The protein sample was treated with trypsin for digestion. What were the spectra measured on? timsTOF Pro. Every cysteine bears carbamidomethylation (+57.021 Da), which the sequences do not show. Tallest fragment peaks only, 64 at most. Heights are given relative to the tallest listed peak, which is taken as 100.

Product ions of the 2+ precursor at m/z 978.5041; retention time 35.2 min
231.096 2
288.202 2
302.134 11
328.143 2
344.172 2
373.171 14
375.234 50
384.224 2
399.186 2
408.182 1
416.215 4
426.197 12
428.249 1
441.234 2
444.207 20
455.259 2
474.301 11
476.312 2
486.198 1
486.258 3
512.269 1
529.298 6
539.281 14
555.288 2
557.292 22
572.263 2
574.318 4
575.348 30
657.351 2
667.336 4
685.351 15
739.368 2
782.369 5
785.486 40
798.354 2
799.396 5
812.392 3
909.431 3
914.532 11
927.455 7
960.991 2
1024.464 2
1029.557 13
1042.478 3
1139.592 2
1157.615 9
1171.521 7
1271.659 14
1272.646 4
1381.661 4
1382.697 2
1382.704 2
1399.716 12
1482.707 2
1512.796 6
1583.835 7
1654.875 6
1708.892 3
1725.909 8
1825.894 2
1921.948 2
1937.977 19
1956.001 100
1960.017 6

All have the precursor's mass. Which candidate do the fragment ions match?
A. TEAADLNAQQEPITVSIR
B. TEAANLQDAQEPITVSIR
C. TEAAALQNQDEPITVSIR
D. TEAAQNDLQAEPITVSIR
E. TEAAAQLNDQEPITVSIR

TEAAALQNQDEPITVSIR, labeled C.

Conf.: 99%
What each peak is: {"b2+": 231.096, "y2+": 288.202, "b3+": 302.134, "b4+": 373.171, "y3+": 375.234, "int AALQ": 384.224, "a5+": 416.215, "b5-H2O+": 426.197, "int EPIT": 441.234, "b5+": 444.207, "y4+": 474.301, "a6+": 529.298, "b6-H2O+": 539.281, "b6+": 557.292, "y5+": 575.348, "b7-H2O+": 667.336, "b7+": 685.351, "b8-NH3+": 782.369, "y7+": 785.486, "b8+": 799.396, "y8+": 914.532, "b9+": 927.455, "b10-H2O+": 1024.464, "y9+": 1029.557, "b10+": 1042.478, "y10+": 1157.615, "b11+": 1171.521, "y11+": 1271.659, "b13+": 1381.661, "y12-NH3+": 1382.697, "y12+": 1399.716, "b14+": 1482.707, "y13+": 1512.796, "y14+": 1583.835, "y15+": 1654.875, "y16-NH3+": 1708.892, "y16+": 1725.909, "parent+": 1956.001}